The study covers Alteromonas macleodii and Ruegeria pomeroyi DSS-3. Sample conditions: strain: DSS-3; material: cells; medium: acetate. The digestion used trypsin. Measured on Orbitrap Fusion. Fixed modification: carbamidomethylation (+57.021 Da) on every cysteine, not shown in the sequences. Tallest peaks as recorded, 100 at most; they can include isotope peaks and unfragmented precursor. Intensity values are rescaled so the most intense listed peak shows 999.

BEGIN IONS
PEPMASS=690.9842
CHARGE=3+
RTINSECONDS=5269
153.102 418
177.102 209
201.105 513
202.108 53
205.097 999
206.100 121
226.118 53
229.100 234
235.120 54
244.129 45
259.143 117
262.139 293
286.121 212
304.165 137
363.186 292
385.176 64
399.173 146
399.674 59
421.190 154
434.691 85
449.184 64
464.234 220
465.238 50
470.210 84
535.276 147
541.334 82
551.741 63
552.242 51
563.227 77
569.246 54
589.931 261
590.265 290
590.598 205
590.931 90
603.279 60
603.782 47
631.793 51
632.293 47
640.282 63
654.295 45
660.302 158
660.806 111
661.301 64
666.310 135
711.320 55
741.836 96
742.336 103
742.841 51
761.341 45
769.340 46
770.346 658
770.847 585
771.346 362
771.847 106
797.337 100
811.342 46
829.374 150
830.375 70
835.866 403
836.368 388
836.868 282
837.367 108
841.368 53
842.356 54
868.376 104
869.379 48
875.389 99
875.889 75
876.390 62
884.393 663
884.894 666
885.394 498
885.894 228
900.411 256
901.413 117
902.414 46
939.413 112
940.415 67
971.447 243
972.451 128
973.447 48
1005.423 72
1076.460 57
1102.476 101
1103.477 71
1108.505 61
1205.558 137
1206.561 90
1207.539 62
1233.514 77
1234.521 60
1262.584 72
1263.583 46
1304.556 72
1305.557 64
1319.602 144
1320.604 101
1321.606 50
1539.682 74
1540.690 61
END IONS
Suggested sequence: FGVPMGYGGPHAAYMATTDK (0.99)
Modified residues: none | Molecular formula: C93H135N23O27S2 | Explained intensity: 81% | Bond coverage: 17 of 19 | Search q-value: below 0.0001 | Organism: Ruegeria pomeroyi | Precursor neutral mass: 2069.931 Da
Explained peaks:
177.102 → a2
201.105 → internal PM-CO
202.108 → internal PM-CO isotope
205.097 → b2
206.100 → b2 isotope
229.100 → internal PM
235.120 → internal PH
244.129 → y2-H2O
262.139 → y2
286.121 → internal PMG
304.165 → b3
363.186 → y3
449.184 → internal PMGY
464.234 → y4
465.238 → y4 isotope
535.276 → y5
563.227 → internal PMGYGG
589.931 → y17+++
590.265 → y17+++ isotope
590.598 → y17+++ 2nd isotope
590.931 → y17+++ 3rd isotope
603.279 → y11++
603.782 → y11++ isotope
631.793 → y12++
632.293 → y12++ isotope
660.302 → y13++
660.806 → y13++ isotope
666.310 → y6
741.836 → y14++
742.336 → y14++ isotope
742.841 → y14++ 2nd isotope
761.341 → y15-H2O++
770.346 → y15++
770.847 → y15++ isotope
771.346 → y15++ 2nd isotope
771.847 → y15++ 3rd isotope
829.374 → y7
830.375 → y7 isotope
835.866 → y16++
836.368 → y16++ isotope
836.868 → y16++ 2nd isotope
837.367 → y16++ 3rd isotope
875.389 → y17-H2O++
875.889 → y17-H2O++ isotope
876.390 → y17-H2O++ 2nd isotope
884.393 → y17++
884.894 → y17++ isotope
885.394 → y17++ 2nd isotope
885.894 → y17++ 3rd isotope
900.411 → y8
901.413 → y8 isotope
902.414 → y8 2nd isotope
971.447 → y9
972.451 → y9 isotope
973.447 → y9 2nd isotope
1108.505 → y10
1205.558 → y11
1206.561 → y11 isotope
1262.584 → y12
1263.583 → y12 isotope
1319.602 → y13
1320.604 → y13 isotope
1321.606 → y13 2nd isotope
1539.682 → y15
1540.690 → y15 isotope